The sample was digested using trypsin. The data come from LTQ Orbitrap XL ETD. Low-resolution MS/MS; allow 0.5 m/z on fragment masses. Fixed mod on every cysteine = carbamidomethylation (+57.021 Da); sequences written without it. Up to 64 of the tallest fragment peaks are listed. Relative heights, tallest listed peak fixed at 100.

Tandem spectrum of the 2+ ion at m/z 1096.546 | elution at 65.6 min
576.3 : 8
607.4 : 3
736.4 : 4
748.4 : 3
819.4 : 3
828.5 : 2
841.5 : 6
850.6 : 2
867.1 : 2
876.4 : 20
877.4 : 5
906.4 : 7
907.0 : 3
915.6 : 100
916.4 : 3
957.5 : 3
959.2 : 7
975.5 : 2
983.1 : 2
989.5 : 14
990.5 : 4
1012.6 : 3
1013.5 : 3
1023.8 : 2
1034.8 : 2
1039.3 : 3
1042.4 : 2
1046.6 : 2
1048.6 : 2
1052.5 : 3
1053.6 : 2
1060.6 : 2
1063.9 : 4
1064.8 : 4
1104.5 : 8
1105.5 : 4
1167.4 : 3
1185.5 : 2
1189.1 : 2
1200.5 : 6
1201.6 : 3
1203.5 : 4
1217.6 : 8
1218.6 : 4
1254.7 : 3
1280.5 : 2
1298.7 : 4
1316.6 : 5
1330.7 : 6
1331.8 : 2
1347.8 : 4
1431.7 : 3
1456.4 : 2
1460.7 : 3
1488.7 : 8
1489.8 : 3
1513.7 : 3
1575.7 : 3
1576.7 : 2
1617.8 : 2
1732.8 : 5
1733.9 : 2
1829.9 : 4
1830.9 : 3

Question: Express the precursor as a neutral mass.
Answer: Using (m/z − 1.00728) × 2, the mass is 2191.077 Da.

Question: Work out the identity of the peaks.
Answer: 576.3 = y6, 748.4 = y8, 819.4 = y9, 867.1 = y18++, 876.4 = y10, 877.4 = y10 isotope, 915.6 = y19++, 957.5 = b10-H2O, 975.5 = b10, 989.5 = y11, 990.5 = y11 isotope, 1060.6 = a11, 1104.5 = y12, 1105.5 = y12 isotope, 1185.5 = b12-H2O, 1200.5 = y13-NH3, 1201.6 = y13-NH3 isotope, 1203.5 = b12, 1217.6 = y13, 1218.6 = y13 isotope, 1298.7 = b13-H2O, 1316.6 = b13, 1330.7 = y14, 1331.8 = y14 isotope, 1431.7 = y15, 1488.7 = y16, 1489.8 = y16 isotope, 1617.8 = y17-H2O, 1732.8 = y18, 1733.9 = y18 isotope

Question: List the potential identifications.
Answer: {"SSTSPPFGTLLDIGAGDGGVTSR": 0.99}

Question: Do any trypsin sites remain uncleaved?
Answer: There are none.